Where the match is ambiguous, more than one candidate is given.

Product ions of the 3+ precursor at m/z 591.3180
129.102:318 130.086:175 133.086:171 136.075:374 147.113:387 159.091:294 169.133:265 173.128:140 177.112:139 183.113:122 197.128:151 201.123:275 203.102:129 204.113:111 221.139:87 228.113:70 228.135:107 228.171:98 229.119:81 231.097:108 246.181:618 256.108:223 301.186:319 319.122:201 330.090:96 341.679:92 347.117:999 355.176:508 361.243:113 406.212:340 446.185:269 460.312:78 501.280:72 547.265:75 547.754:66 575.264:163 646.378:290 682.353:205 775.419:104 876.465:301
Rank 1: VTVQQGSPVTEGEVTLK
Chance of being right: 90%
Modifications: none | Monoisotopic mass: 1770.9363 Da | Precursor error: -2.4 ppm | Bonds covered: 7 of 16 | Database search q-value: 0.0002 | Neutral mass: 1770.932 Da | Stretches of unproven order: V1-T2, V3-V9, G12-E13, T15-L16
Ions assigned:
129.102 318 y1-H2O
130.086 175 y1-NH3
133.086 171 unassigned
136.075 374 unassigned
147.113 387 y1
159.091 294 unassigned
169.133 265 unassigned
173.128 140 a2
177.112 139 unassigned
183.113 122 b2-H2O
197.128 151 unassigned
201.123 275 b2
203.102 129 unassigned
204.113 111 unassigned
221.139 87 unassigned
228.113 70 unassigned
228.135 107 unassigned
228.171 98 unassigned
229.119 81 unassigned
231.097 108 unassigned
246.181 618 unassigned
256.108 223 unassigned
301.186 319 unassigned
319.122 201 unassigned
330.090 96 unassigned
341.679 92 unassigned
347.117 999 unassigned
355.176 508 unassigned
361.243 113 y3
406.212 340 unassigned
446.185 269 unassigned
460.312 78 y4
501.280 72 unassigned
547.265 75 unassigned
547.754 66 unassigned
575.264 163 unassigned
646.378 290 y6
682.353 205 b7-H2O
775.419 104 y7
876.465 301 y8

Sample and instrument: Material from Salmo salar was analysed. Sample details: material: blood serum. The protein sample was treated with trypsin for digestion. Precursors were fragmented using HCD; instrument: Q Exactive.